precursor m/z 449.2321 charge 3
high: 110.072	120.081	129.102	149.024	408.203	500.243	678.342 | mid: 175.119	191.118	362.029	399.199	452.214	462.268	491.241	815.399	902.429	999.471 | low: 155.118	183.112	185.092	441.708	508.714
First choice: KAFPSHSESSIR
Match confidence: very high
PTMs: none
Precursor mass error: -3.1 ppm
Share of listed intensity explained: 73%
Precursor neutral mass: 1344.674 Da
Order not fixed by the main ion series: K1-F3, S7-E8, S9-I11
Identified fragments: immonium H at 110.072 | immonium F at 120.081 | y1 at 175.119 | b2-NH3 at 183.112 | internal-PS at 185.092 | y7-H2O 2+ at 399.199 | y7 2+ at 408.203 | y4 at 462.268 | y9-H2O 2+ at 491.241 | y9 2+ at 500.243 | y6 at 678.342 | y7 at 815.399 | y8 at 902.429 | y9 at 999.471

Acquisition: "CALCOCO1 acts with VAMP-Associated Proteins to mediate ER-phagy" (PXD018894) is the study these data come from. Source species: Homo sapiens. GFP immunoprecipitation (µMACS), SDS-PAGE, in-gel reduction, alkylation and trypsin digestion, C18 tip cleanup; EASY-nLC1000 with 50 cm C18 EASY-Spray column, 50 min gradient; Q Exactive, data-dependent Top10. The sample: strain: Flp-In T-REx HEK293; material: cell lysate; genotype: stable expression of EGFP-CALCOCO1; treatment: bait: EGFP-CALCOCO1; extract: GFP immunoprecipitate. Protease for the digest: trypsin. The fragmentation method was HCD, and the measurements were made on Q Exactive.